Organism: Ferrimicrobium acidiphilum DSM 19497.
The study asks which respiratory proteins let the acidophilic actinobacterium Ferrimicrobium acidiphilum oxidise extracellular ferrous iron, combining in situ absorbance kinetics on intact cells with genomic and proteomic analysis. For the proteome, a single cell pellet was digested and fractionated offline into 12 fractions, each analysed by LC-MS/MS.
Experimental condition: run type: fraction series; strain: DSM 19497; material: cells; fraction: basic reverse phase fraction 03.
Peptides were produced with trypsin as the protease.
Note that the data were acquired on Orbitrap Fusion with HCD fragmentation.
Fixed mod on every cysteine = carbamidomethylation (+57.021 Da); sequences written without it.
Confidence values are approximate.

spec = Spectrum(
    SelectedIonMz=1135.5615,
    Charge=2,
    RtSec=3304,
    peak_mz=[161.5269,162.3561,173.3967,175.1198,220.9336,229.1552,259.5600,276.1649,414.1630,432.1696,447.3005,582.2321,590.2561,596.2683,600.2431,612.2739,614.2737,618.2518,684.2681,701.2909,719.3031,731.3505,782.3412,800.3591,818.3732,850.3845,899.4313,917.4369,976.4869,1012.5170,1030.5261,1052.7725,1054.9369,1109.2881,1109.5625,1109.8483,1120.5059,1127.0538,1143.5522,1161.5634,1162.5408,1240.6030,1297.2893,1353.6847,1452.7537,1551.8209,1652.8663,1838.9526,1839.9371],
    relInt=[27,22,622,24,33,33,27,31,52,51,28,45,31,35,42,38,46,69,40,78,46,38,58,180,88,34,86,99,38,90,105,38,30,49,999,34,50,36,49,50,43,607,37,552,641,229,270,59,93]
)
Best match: STDGAWTVVLMPEFFALETR [confident]
Monoisotopic mass: 2269.1089 Da
Precursor error: -0.2 ppm
Matched intensity: 75%
Cleavages seen: 10 of 19
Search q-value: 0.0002
Protein: TIGR04255 family protein (FEAC_19990, A0A0D8FTL0)
Location: 85-104
Protein's organism: Ferrimicrobium acidiphilum
Order not shown by the fragments: S1-A5, E13-E18
Assignments: 175.1198 = y1, 276.1649 = y2, 414.1630 = b5-H2O, 432.1696 = b5, 590.2561 = a6, 600.2431 = b6-H2O, 618.2518 = b6, 701.2909 = b7-H2O, 719.3031 = b7, 800.3591 = b8-H2O, 818.3732 = b8, 899.4313 = b9-H2O, 917.4369 = b9, 1012.5170 = y8, 1030.5261 = b10, 1109.5625 = y9, 1127.0538 = p-NH3^2+, 1143.5522 = b11-H2O, 1161.5634 = b11, 1240.6030 = y10, 1353.6847 = y11, 1452.7537 = y12, 1551.8209 = y13, 1652.8663 = y14, 1838.9526 = y15